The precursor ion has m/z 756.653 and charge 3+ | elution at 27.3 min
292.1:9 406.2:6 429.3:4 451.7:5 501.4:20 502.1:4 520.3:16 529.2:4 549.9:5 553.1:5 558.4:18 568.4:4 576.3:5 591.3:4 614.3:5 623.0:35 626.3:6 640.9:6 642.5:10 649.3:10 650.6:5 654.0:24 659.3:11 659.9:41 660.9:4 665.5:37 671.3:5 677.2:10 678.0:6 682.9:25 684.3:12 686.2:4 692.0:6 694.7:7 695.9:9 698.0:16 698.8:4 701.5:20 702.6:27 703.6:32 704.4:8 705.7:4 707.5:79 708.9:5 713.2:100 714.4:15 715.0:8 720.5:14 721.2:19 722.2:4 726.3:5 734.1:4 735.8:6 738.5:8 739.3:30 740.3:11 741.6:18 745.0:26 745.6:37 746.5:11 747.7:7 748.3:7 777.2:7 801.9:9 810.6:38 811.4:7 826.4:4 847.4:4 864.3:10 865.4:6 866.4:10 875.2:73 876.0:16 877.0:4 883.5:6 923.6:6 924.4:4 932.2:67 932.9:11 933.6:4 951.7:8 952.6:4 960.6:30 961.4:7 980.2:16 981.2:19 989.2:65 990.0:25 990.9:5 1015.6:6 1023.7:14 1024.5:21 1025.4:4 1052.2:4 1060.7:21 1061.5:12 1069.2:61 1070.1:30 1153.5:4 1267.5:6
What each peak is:
292.1,y(2)
406.2,y(4)
520.3,y(5)
649.3,y(6)
777.2,y(7)
864.3,y(8)
1024.5,y(9)
1153.5,y(10)
1267.5,y(11)
659.3,b(6)
501.4,b(9)^2+
558.4,b(10)^2+
623.0,b(11)^2+
702.6,b(12)^2+
810.6,b(14)^2+
875.2,b(15)^2+
932.2,b(16)^2+
960.6,b(17)^2+
989.2,b(18)^2+
659.9,b(18)^3+
1069.2,b(19)^2+
713.2,b(19)^3+
865.4,y(8) iso1
1025.4,y(9) iso1
Assignment: GGRLC[Carbamidomethyl]DKDVNEC[Carbamidomethyl]SQENGGC[Carbamidomethyl]L
Conf.: 99%
PTMs: carbamidomethylation on C5, carbamidomethylation on C12 and carbamidomethylation on C19; Molecular formula: C86H142N30O36S3; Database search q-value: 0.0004; Organism: Homo sapiens

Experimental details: The sample originates from Homo sapiens. Experimental condition: method: Orbitrap Fusion Lumos, chymotrypsin digest, CID. Protein digestion was performed with chymotrypsin. Precursor fragmentation: CID. Low-resolution MS/MS; allow 0.5 m/z on fragment masses.